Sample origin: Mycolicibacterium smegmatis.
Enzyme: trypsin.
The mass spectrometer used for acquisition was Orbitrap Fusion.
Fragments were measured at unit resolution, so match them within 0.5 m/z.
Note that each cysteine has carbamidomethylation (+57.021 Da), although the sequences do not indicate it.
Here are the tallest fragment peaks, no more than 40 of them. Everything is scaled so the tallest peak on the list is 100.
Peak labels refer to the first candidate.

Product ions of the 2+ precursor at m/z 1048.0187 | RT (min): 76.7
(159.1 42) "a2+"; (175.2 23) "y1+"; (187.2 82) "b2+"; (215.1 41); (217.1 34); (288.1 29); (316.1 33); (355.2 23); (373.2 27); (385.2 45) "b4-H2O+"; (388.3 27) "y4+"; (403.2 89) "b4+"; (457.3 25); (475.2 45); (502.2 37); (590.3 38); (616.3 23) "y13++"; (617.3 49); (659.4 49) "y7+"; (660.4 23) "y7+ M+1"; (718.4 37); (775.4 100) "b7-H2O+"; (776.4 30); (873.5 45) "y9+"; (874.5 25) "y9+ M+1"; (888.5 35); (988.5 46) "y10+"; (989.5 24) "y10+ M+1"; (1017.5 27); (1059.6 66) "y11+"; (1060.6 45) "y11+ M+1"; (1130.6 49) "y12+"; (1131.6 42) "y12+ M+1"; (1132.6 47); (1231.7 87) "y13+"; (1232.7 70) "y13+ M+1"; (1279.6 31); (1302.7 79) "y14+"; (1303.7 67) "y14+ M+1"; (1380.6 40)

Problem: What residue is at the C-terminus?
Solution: Arginine [R].

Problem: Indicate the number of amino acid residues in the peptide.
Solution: It contains 21 residues.

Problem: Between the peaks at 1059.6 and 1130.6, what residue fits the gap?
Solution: The spacing of 71.0 matches alanine (A), whose residue mass is 71.0.

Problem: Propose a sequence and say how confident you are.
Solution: SVSEYNLATAADVDTAVAAAR
Confidence in the match: 0.99

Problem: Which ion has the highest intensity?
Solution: The ion b7-H2O+ gives the peak at m/z 775.4; it corresponds to the first 7 residues (SVSEYNL), charge 1+ after loss of water.